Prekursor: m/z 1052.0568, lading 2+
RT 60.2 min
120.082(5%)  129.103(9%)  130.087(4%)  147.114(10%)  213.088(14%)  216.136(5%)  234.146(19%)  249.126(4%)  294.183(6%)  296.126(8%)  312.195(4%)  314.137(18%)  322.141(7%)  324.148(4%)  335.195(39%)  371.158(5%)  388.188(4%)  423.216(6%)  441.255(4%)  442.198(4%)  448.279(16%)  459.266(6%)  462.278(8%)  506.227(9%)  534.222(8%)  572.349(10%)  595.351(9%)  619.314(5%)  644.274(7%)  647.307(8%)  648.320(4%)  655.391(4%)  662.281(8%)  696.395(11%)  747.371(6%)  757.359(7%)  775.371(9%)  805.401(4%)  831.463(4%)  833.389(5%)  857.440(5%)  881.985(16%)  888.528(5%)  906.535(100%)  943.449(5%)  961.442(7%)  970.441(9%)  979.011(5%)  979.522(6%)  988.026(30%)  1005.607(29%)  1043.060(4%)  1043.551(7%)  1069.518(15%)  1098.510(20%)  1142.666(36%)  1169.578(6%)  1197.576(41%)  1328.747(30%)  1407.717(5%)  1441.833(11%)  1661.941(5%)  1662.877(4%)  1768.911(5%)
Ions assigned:
- 120.08: Imm-F
- 129.10: y1-H2O
- 130.09: y1-NH3
- 147.11: y1
- 213.09: int PD
- 216.14: y2-H2O
- 234.15: y2
- 249.13: int TF
- 294.18: int PLT-H2O
- 296.13: int PDT-H2O
- 312.20: int PLT
- 314.14: int PDT
- 322.14: int TGY
- 324.15: int WH
- 335.20: y3
- 371.16: int PDTG
- 423.22: int WHV
- 442.20: b5
- 448.28: y4
- 459.27: int PLTF
- 534.22: int PDTGY
- 572.35: int PLTFI
- 595.35: y5
- 644.27: b7-H2O
- 647.31: int PDTGYL
- 662.28: b7
- 696.40: y6
- 747.37: a8
- 757.36: b8-H2O
- 775.37: b8
- 831.46: y14(2+)
- 881.99: y15(2+)
- 888.53: y8-H2O
- 906.54: y8
- 961.44: b9
- 979.01: b18(2+)
- 979.52: y17-NH3(2+)
- 988.03: y17(2+)
- 1005.61: y9
- 1043.06: prec-H2O(2+)
- 1043.55: prec-NH3(2+)
- 1098.51: b10
- 1142.67: y10
- 1169.58: a11
- 1197.58: b11
- 1328.75: y11
- 1407.72: b13
- 1441.83: y12
- 1768.91: b16
Ranking:
* GAPDTGYLWHVPLTFITSK	near certain
PTMs: none
Elemental formula: C100H147N23O27
Monoisotopic mass: 2102.0837 Da
Protein match: Endoplasmic reticulum aminopeptidase 1 (ERAP1, Q9NZ08)
Residues: 555-573
Taxon: Homo sapiens
Precursor neutral mass: 2102.099 Da
Order not fixed by the main ion series: G1-A2, P3-D4, G6-Y7, P12-L13

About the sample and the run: Species sampled: Homo sapiens. Frag. method: HCD.